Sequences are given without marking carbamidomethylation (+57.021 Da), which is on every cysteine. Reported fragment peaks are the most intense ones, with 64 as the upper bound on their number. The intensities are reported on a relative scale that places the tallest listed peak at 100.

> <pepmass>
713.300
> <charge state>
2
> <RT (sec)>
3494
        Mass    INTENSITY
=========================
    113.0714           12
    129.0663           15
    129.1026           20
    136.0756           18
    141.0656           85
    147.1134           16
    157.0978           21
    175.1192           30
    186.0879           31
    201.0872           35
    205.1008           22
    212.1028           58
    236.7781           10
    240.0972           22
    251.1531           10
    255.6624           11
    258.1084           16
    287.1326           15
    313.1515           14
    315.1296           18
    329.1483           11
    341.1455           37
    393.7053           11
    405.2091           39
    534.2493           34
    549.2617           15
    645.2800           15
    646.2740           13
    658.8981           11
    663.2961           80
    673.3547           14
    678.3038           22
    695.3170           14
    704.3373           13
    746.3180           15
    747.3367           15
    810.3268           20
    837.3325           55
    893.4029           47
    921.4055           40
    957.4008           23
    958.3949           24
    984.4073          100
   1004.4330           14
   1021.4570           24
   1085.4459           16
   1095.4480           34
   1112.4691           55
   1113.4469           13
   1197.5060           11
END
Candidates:
  [+26.0157]-GGAEQFM[+15.9949]EETER [90%]
Modified residues: an acetaldehyde adduct on the N-terminus and oxidation on M7 | Calculated mass: 1424.5878 Da | Share of listed intensity explained: 46% | Protein's organism: Mus musculus | Precursor neutral mass: 1424.585 Da | Order taken from the database: G1-G2, T10-E11
What each peak is:
113.0714,a2
141.0656,b2
175.1192,y1
212.1028,b3
240.0972,internal GAE-H2O
258.1084,internal GAE
287.1326,y2-NH3
313.1515,a4
329.1483,internal AEQ
341.1455,b4
405.2091,y3
534.2493,y4
645.2800,y5-H2O
646.2740,y5-NH3
663.2961,y5
810.3268,y6
893.4029,y7-CH4SO
957.4008,y7
1021.4570,y8-CH4SO
1085.4459,y8

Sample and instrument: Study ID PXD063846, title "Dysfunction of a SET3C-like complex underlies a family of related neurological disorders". Species of origin: Mus musculus. Sample conditions: strain: Flp-In T-REx 293; material: cells; genotype: TBLR1 knockout; treatment: bait: wild-type TBLR1-mCherry. The proteins were cleaved with trypsin. The peptide ions were fragmented by HCD.